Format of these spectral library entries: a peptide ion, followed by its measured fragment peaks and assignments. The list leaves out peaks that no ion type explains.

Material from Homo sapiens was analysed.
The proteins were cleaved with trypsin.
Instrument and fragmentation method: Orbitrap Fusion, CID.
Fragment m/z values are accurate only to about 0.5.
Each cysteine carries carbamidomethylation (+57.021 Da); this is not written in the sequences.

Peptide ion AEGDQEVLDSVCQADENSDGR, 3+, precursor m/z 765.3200
-----
232.12|9 (y2+)
373.20|7 (b4+)
432.38|7 (y8++)
434.23|18 (y4+)
496.28|16 (y9++)
501.35|9 (b5+)
548.30|28 (y5+)
572.60|12 (b11++)
576.45|74 (y10++)
630.39|18 (b6+)
652.40|7 (b12++)
677.35|33 (y6+)
678.43|13 (y6+ 13C)
727.04|13 (y13++)
729.34|47 (b7+)
730.34|15 (b7+ 13C)
752.11|8 (b14++)
759.60|8 (precursor-H2O+++)
783.58|30 (y14++)
792.35|93 (y7+)
793.37|53 (y7+ 13C)
842.46|25 (b8+)
843.46|16 (b8+ 13C)
845.41|11 (y8-H2O+)
846.37|11 (y8-NH3+)
863.42|100 (y8+)
864.42|45 (y8+ 13C)
897.59|6 (y16++)
957.48|19 (b9+)
973.47|8 (y9-H2O+)
974.39|19 (y9-NH3+ or b18++)
991.48|66 (y9+)
992.50|36 (y9+ 13C)
1026.49|34 (b10-H2O+)
1027.48|24 (b10-H2O+ 13C)
1044.52|22 (b10+)
1125.56|22 (b11-H2O+)
1143.65|13 (b11+)
1151.47|56 (y10+)
1152.45|46 (y10+ 13C)
-----
Certainty: 99%

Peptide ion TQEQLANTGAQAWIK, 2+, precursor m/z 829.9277
-----
230.08|58 (b2+)
260.15|31 (y2+)
359.15|30 (b3+)
487.32|31 (b4+)
517.29|35 (y4+)
627.48|29 (y5-H2O+)
699.38|29 (y6-NH3+)
715.69|36 (y13++)
716.31|33 (y6+)
874.45|73 (y8+)
875.64|51 (y8+ 13C)
926.37|34 (b9-NH3+)
988.43|100 (y9+)
989.59|44 (y9+ 13C)
1059.60|60 (y10+)
1172.79|69 (y11+)
1173.60|29 (y11+ 13C)
-----
Certainty: 99%

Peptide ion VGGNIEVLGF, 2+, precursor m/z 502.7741
-----
120.21|9 (imm F)
166.07|60 (y1+)
223.11|100 (y2+)
328.06|15 (b4+)
336.24|30 (y3+)
424.25|14 (b5-NH3+)
435.34|11 (y4+)
441.27|23 (b5+)
552.38|12 (b6-H2O+)
553.26|27 (b6-NH3+)
554.27|11 (b6-NH3+ 13C)
564.32|7 (y5+)
570.30|45 (b6+)
571.36|18 (b6+ 13C)
641.41|9 (a7+)
652.37|38 (b7-NH3+)
669.45|54 (b7+)
670.40|27 (b7+ 13C)
764.47|5 (b8-H2O+)
765.44|22 (b8-NH3+)
782.50|21 (b8+)
821.51|12 (b9-H2O+)
822.48|13 (b9-NH3+)
823.42|7 (b9-NH3+ 13C)
839.48|11 (b9+)
-----
Certainty: 99%

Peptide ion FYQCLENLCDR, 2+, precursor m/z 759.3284
-----
563.55|91 (y4+)
604.41|64 (y9++)
677.49|76 (y5+)
678.41|22 (y5+ 13C)
806.44|86 (y6+)
919.45|24 (y7+)
1068.62|47 (b8+)
1069.54|26 (b8+ 13C)
1079.62|100 (y8+)
1080.56|42 (y8+ 13C)
-----
Certainty: 99%